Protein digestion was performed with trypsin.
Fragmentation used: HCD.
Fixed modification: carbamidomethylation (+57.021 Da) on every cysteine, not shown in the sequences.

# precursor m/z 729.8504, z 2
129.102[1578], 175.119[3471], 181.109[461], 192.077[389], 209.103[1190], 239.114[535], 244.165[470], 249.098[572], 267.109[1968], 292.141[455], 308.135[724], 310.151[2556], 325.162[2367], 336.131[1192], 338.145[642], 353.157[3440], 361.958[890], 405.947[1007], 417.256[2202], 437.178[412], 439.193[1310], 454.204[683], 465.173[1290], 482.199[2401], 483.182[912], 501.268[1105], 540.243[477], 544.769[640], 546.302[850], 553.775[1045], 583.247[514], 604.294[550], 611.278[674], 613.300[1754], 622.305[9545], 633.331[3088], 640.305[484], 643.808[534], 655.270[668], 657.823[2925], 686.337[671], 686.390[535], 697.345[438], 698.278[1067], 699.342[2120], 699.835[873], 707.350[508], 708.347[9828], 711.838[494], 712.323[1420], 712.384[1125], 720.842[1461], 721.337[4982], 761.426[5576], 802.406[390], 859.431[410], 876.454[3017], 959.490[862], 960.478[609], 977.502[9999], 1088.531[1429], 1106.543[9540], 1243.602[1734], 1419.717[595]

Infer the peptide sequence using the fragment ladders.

Precursor record: m/z 729.8504 | charge 2+ | neutral mass 1457.686 Da.

y ladder from the C-terminus, baseline water + proton = 19.018:
y1 175.119: +156.101 = R
y 417.256: +242.137 = maybe E + L/I, or K + N; order not shown
y 546.302: +129.046 = E
y 633.331: +87.029 = S
y 761.426: +128.095 = K
y 876.454: +115.028 = D
y 977.502: +101.048 = T
y 1106.543: +129.041 = E
y 1243.602: +137.059 = H
Delta mass, final y ion to intact peptide (MH+): 215.09 = maybe N + T, or Q + S; order not shown

We read the b series from the N-terminus, starting from a proton (1.007):
b 353.157: +352.150 = an unresolved gap
b 482.199: +129.042 = E
b 583.247: +101.048 = T
b 698.278: +115.031 = D

Partial sequence: {215.09}HETDKSE{242.137}R.

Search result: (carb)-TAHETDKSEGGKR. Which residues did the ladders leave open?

The gap of 215.09 is (carb)-TA, calculated 215.091.
The gap of 242.137 is GGK, calculated 242.138.
Peptide mass: 1457.686 Da (calculated).

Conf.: 0.99
Ion assignments: 175.12 y1 | 417.26 y4 | 546.30 y5 | 633.33 y6 | 761.43 y7 | 876.45 y8 | 977.50 y9 | 1106.54 y10 | 553.78 y10++ | 1243.60 y11 | 622.31 y11++ | 657.82 y12++ | 353.16 b3 | 482.20 b4 | 583.25 b5 | 698.28 b6 | 859.43 y8-NH3 | 959.49 y9-H2O | 960.48 y9-NH3 | 1088.53 y10-H2O | 544.77 y10-H2O++ | 613.30 y11-H2O++ | 325.16 a3 | 454.20 a4 | 720.84 prec-H2O++ | 721.34 prec-NH3++ | 181.11 AH-CO internal | 209.10 AH internal | 239.11 HE-CO internal | 249.10 HE-H2O internal | 267.11 HE internal | 338.15 AHE internal | 439.19 AHET internal | 483.18 HETD internal